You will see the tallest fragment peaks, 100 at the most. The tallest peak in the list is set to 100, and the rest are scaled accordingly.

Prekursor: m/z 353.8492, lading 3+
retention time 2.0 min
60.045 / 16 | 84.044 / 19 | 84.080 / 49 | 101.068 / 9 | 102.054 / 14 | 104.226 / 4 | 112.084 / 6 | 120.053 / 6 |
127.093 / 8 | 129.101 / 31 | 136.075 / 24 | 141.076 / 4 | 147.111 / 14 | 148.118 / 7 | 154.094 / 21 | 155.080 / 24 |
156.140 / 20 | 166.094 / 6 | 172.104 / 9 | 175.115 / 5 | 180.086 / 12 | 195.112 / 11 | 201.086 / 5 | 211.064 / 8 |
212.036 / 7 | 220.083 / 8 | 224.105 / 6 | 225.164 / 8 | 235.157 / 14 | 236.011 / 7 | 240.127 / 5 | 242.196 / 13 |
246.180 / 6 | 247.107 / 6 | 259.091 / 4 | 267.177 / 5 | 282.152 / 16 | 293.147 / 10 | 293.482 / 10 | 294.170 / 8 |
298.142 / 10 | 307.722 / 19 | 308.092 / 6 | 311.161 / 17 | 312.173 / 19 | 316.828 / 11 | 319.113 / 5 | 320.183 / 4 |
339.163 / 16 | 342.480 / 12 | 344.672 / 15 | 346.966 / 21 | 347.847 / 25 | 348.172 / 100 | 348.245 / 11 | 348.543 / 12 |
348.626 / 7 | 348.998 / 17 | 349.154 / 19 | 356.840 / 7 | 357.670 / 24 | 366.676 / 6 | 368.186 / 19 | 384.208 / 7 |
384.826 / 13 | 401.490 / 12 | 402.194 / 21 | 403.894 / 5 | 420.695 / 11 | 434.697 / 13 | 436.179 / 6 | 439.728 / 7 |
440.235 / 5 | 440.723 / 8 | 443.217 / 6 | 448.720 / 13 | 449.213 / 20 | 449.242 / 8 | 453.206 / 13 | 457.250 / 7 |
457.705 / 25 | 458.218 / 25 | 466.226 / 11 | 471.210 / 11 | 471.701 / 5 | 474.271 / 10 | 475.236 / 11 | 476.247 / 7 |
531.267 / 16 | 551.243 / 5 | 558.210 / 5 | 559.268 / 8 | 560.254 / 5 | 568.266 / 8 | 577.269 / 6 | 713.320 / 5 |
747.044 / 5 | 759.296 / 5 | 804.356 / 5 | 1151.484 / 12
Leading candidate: KQAEQYHR, near certain
Formula: C45H70N16O14 | Error: +0.0 ppm | Matched intensity: 33% | Bonds covered: 6 of 7 | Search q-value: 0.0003 | Residues whose order the peaks leave open: E4-Q5
Assigned peaks: 84.044 [E-H2O immonium], 84.080 [K-NH3 immonium], 102.054 [E immonium], 136.075 [Y immonium], 175.115 [y1], 294.170 [y2-H2O], 312.173 [y2], 347.847 [prec-H2O+++], 348.172 [prec-NH3+++], 357.670 [y5-H2O++], 366.676 [y5++], 402.194 [y6++], 434.697 [b7-NH3++], 443.217 [b7++], 457.705 [y7-NH3++], 458.218 [y3-NH3], 466.226 [y7++], 475.236 [y3], 568.266 [b5-NH3]

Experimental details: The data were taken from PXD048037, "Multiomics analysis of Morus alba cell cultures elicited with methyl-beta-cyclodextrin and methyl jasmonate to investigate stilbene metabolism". Sample organism: Morus alba. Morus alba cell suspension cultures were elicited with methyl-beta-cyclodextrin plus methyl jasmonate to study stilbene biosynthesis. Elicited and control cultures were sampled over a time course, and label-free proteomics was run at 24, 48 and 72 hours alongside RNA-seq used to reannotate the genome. Recorded for this sample: material: suspension culture cells; extract: total protein, phenol extraction, tryptic digest. Protease used: trypsin. Mass spectrometer: 6550 iFunnel Q-TOF LC/MS. Fragmentation method: CID.